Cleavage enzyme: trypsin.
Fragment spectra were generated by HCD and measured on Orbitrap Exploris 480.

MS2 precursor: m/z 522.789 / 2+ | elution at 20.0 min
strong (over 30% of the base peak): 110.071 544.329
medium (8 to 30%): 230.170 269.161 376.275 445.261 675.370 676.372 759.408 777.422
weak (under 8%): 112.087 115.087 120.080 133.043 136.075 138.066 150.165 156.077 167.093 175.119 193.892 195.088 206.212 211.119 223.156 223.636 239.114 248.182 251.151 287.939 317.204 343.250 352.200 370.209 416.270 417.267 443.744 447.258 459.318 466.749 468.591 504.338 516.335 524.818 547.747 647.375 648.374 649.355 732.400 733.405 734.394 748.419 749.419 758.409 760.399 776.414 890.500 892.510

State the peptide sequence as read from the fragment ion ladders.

The precursor's neutral mass is 1043.563 Da, given m/z 522.789 and charge 2+.

b series, read from the N-terminus, starting from a proton (1.007):
b1 317.204: +316.197 = S with the terminal +229.16
b2 445.261: +128.057 = Q
b3 544.329: +99.068 = V
b4 675.370: +131.041 = M
b5 776.414: +101.044 = T
Remainder from the last b ion to MH+ minus water: 250.15 = a gap (could be H + L/I, in either order)

What the steps support is [+229.1629]-SQVMT{250.15}; they leave the rest open.

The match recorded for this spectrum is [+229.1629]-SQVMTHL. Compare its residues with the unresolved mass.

HL weighs 250.143, for the gap of 250.15.
Calculated mass 1043.564 Da; observed 1043.563 Da.

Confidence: probable, 90%
Explained peaks: y2 +HL 269.16, y3 +T 370.21, b1 +[+229.1629]-S 317.20, b2 +Q 445.26, b3 +V 544.33, b4 +M 675.37, b5 +T 776.41, y2-H2O 251.15, y3-H2O 352.20, b5-H2O 758.41, a2 417.27, a3 516.34, a4 647.38, a5 748.42, internal-TH-CO 211.12, internal-TH 239.11, H immonium 110.07, intact tag 230.17